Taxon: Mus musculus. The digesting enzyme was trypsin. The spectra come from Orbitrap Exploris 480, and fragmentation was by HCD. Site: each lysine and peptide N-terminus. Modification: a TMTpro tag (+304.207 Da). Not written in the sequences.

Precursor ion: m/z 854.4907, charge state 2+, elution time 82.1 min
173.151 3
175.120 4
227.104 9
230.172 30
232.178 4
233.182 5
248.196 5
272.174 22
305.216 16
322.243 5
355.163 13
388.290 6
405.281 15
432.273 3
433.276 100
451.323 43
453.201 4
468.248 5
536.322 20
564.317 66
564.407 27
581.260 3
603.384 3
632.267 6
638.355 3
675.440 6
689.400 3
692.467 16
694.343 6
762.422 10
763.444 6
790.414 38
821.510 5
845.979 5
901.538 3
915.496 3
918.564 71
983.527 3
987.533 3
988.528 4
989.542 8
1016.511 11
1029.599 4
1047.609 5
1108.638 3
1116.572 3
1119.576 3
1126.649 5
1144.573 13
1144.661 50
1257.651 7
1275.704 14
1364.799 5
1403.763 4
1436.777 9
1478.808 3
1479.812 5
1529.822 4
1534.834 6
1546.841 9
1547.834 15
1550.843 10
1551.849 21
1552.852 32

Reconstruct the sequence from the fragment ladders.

The neutral mass is 1706.967 Da for the 2+ precursor at m/z 854.4907.

In the y series, reading runs from the C-terminus and begins at water plus a proton (19.018):
y1 451.323: +432.305 = K(+304.21)
y2 564.407: +113.084 = L/I
y3 692.467: +128.060 = Q
y4 821.510: +129.043 = E
y5 918.564: +97.054 = P
y6 1047.609: +129.045 = E
y7 1144.661: +97.052 = P
y8 1275.704: +131.043 = M
Mass difference, last y ion to MH+: 432.27 = Q with the terminal +304.21

b series, reading in from the N-terminus, initial value a proton (1.007):
b1 433.276: +432.269 = Q with the terminal +304.21
b2 564.317: +131.041 = M
b4 790.414: +226.097 = possibly E + P
b6 1016.511: +226.097 = possibly E + P
b7 1144.573: +128.062 = Q
b8 1257.651: +113.078 = L/I
Step from the last b ion to MH+ less water: 432.31 = K(+304.21)

For the matched peptide, QMPEPEQLK, the calculated mass is 1706.952 Da. The steps do not tell L from I, so the letters chosen there are not shown by the ladders.

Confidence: 0.99
Assigned peaks: b1 at 433.276; y5 at 918.564; b2 at 564.317; y7 at 1144.661; y1 at 451.323; b4 at 790.414; y2 at 564.407; a2 at 536.322; cleaved tag at 305.216; y3 at 692.467; a1 at 405.281; y8 at 1275.704; int PEQ at 355.163; b7 at 1144.573; b6 at 1016.511; a4 at 762.422; int PE at 227.104; b8 at 1257.651; int PEPEQL at 694.343; y3-NH3 at 675.440; precursor-NH3++ at 845.979; y7-H2O at 1126.649; y6 at 1047.609; int PEQL at 468.248; y4 at 821.510; y6-H2O at 1029.599; int PEPE at 453.201; int PEPEQ at 581.260; y5-NH3 at 901.538; a7 at 1116.572; y8++ at 638.355